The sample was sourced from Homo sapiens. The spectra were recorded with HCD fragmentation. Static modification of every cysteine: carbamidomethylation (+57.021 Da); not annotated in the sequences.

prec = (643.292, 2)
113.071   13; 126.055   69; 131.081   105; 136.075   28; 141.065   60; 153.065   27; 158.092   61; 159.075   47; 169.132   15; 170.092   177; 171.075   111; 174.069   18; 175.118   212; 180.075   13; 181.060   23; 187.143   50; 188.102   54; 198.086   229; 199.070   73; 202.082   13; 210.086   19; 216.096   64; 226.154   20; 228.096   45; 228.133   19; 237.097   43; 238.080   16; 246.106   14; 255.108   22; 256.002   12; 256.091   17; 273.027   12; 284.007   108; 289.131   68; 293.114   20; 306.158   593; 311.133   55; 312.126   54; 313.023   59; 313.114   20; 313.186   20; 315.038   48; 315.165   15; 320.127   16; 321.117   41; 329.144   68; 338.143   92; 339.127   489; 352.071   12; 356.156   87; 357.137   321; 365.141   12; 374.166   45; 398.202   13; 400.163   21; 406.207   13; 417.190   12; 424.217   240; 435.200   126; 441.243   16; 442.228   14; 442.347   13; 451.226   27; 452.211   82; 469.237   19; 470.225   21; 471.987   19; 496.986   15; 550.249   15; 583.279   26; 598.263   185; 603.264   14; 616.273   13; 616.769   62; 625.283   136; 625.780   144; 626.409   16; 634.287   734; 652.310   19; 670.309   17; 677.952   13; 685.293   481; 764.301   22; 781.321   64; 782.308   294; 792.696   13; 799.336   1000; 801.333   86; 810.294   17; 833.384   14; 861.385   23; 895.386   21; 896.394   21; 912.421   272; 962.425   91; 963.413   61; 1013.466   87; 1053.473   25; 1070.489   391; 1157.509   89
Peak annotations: 799.34 [y6] | 634.29 [prec-18^2] | 306.16 [y2] | 685.29 [y5] | 1070.49 [y9] | 357.14 [b4-17] | 782.31 [y6-17] | 912.42 [y7] | 198.09 [b2-18] | 175.12 [y1] | 598.26 [y4] | 435.20 [y3] | 131.08 [int. GT-28] | 962.43 [b9-18] | 1157.51 [y10] | 1013.47 [y8] | 356.16 [b4-18] | 199.07 [b2-17] | 289.13 [y2-17] | 216.10 [b2] | 781.32 [y6-18] | 158.09 [y1-17] | 141.07 [int. GT-18] | 188.10 [a2] | 159.08 [int. GT] | 228.10 [int. SGT-18] | 374.17 [b4] | 136.08 [immonium Y] | 583.28 [b6-18] | 255.11 [b3-18] | 896.39 [y7-17 13C] | 470.23 [b5-17] | 895.39 [y7-17] | 293.11 [int. YE] | 228.13 [int. IN] | 469.24 [b5-18] | 670.31 [b7-18] | 256.09 [b3-17] | 315.17 [int. INS] | 246.11 [int. SGT] | 202.08 [int. NS] | 365.14 [int. NSY] | 417.19 [y3-18]
Candidates:
- QSGTINSYEMR | confident
PTMs: none | Formula: C52H84N16O20S | Monoisotopic mass: 1284.5769 Da | Intensity explained: 68% | Backbone bonds with an ion: 10 of 10